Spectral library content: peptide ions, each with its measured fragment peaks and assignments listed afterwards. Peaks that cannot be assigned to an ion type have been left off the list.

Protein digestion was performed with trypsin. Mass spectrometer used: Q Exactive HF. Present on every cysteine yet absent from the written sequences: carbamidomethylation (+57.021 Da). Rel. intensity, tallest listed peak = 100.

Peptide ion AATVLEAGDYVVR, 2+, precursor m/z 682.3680
173.128 24 int. TV-CO
175.118 50 y1
185.165 14 int. VL-CO
201.123 19 int. TV
213.159 8 int. VL
226.118 58 b3-H2O
244.128 44 b3
325.186 43 b4-H2O
343.195 15 b4
536.318 98 y4
651.344 9 y5
708.366 71 y6
779.403 79 y7
908.444 100 y8
1021.528 97 y9
Conf.: near certain, 99%